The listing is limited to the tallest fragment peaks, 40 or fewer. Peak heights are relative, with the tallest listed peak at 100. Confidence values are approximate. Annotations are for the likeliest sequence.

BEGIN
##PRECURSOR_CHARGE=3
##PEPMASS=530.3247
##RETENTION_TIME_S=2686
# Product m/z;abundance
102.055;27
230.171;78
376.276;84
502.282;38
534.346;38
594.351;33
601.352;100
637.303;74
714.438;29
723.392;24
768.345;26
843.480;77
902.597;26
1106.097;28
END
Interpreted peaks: [(601.352, "b4"), (376.276, "y1"), (230.171, "cleaved tag"), (843.480, "b6"), (534.346, "y3"), (502.282, "b3"), (714.438, "b5"), (102.055, "imm(E)")]
Interpretation: [TMT6plex]-SGQVLEVIGTK[TMT6plex]
Confidence: confident
Elemental formula: C65[13C]8H127N15[15N]2O21 | Calculated mass: 1587.9602 Da | Error: -5.0 ppm | Explained intensity: 69% | Observed mass: 1587.952 Da | Residues the ladder does not order: S1-Q3, V7-I8, G9-T10

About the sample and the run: Biological source: Danio rerio. Sample details: material: testis; time: 21 days exposure. Digestion enzyme: trypsin. The measurements were made on Q Exactive.